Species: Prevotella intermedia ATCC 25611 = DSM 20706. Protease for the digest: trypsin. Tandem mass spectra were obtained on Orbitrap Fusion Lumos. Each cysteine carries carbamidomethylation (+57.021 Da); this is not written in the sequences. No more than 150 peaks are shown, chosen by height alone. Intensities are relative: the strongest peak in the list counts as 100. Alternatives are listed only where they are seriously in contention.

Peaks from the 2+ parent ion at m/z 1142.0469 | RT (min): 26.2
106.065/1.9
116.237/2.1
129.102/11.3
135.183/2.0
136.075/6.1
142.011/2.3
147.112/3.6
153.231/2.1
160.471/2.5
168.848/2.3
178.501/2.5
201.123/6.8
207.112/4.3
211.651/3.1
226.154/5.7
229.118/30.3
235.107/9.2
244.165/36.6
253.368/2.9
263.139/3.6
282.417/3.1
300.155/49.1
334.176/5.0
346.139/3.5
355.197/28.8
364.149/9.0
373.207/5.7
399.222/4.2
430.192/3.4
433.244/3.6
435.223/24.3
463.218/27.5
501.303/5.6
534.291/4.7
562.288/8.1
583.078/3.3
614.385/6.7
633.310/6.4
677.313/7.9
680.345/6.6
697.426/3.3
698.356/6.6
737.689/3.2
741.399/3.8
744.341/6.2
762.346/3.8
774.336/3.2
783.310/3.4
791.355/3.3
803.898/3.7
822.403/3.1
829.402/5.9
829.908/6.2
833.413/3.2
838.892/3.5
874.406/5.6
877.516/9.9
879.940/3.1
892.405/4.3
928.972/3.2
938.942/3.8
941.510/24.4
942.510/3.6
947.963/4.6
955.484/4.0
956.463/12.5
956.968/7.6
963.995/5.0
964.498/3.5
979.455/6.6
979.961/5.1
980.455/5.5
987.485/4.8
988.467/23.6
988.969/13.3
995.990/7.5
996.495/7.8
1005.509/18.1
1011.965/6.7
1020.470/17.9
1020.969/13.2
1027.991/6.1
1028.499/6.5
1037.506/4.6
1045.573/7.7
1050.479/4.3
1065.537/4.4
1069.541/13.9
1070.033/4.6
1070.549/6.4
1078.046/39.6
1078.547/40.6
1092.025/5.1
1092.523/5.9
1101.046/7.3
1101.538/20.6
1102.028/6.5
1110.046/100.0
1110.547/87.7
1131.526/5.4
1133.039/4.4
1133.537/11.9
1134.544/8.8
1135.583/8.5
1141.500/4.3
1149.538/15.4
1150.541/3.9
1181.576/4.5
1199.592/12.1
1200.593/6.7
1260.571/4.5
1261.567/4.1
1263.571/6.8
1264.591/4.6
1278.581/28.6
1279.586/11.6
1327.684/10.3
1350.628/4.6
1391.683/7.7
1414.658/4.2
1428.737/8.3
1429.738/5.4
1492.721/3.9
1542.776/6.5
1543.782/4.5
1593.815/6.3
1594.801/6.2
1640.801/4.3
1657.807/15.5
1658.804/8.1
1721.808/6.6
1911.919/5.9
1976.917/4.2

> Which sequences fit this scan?
VEAYVDNTKEEPM(ox)M(ox)LKEPK
Estimated probability: 99%
Other contenders: none in contention

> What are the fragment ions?
147.11 (y1), 244.17 (y2), 373.21 (y3), 501.30 (y4), 614.39 (y5), 1005.51 (y8), 1391.68 (y11), 803.90 (y13²⁺), 1721.81 (y14), 1027.99 (y17²⁺), 229.12 (b2), 300.16 (b3), 463.22 (b4), 562.29 (b5), 677.31 (b6), 791.36 (b7), 892.41 (b8), 1149.54 (b10), 1278.58 (b11), 1020.47 (b17²⁺), 129.10 (y1-H2O), 226.15 (y2-H2O), 355.20 (y3-H2O), 697.43 (y6-CH4SO), 941.51 (y8-CH4SO), 1070.55 (y9-CH4SO), 1199.59 (y10-CH4SO), 1327.68 (y11-CH4SO), 1428.74 (y12-CH4SO), 1542.78 (y13-CH4SO), 1657.81 (y14-CH4SO), 995.99 (y17-CH4SO²⁺), 774.34 (b7-NH3), 1131.53 (b10-H2O), 1260.57 (b11-H2O), 201.12 (a2), 435.22 (a4), 534.29 (a5), 1110.05 (parent-CH4SO²⁺), 1133.04 (parent-H2O²⁺), 1133.54 (parent-NH3²⁺), 207.11 (int. AY-CO), 235.11 (int. AY), 263.14 (int. YV), 334.18 (int. AYV), 346.14 (int. EAY-H2O), 364.15 (int. EAY), 430.19 (int. VDNT), 633.31 (int. PM(ox)M(ox)LK), 762.35 (int. PM(ox)M(ox)LKE), 136.08 (imm. Y), 942.51 (y8-CH4SO iso1), 996.50 (y17-CH4SO²⁺ iso1), 1020.97 (b17²⁺ iso1), 1028.50 (y17²⁺ iso1), 1110.55 (parent-CH4SO²⁺ iso1), 1150.54 (b10 iso1), 1200.59 (y10-CH4SO iso1), 1261.57 (b11-H2O iso1), 1279.59 (b11 iso1), 1429.74 (y12-CH4SO iso1), 1543.78 (y13-CH4SO iso1), 1658.80 (y14-CH4SO iso1)

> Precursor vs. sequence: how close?
The theoretical m/z is 1142.0478, which gives an error of -0.8 ppm.

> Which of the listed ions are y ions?
y1, y2, y3, y4, y5, y8, y11, y13, y14 and y17.

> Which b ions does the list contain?
b2, b3, b4, b5, b6, b7, b8, b10, b11 and b17.